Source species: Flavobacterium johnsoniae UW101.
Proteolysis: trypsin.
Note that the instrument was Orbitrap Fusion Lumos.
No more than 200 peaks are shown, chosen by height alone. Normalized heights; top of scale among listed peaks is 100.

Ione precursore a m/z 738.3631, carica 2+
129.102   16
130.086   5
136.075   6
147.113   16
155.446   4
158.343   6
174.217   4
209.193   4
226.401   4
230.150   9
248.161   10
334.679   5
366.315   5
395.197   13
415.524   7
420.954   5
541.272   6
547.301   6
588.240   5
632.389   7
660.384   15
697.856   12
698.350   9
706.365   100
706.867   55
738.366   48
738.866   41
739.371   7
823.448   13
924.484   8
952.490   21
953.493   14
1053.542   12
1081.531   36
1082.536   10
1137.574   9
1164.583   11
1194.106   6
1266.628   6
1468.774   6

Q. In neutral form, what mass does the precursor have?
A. Neutral mass = 2 × (m/z − 1.00728) = 1474.712 Da.

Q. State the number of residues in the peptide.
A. Residue count: 11.

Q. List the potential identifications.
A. RYLNLYEEM(+15.99)TK - confident

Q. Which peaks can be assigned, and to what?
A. 129.102 y1-H2O; 130.086 y1-NH3; 136.075 imm. Y; 147.113 y1; 230.150 y2-H2O; 248.161 y2; 395.197 y3; 541.272 b8++; 547.301 b4; 632.389 a5; 660.384 b5; 706.365 prec-CH4SO++; 706.867 prec-CH4SO++ iso1; 738.366 prec++; 738.866 prec++ iso1; 739.371 prec++ iso2; 823.448 b6; 952.490 b7; 953.493 b7 iso1; 1053.542 a8; 1081.531 b8; 1082.536 b8 iso1

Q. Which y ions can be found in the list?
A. y1, y2 and y3.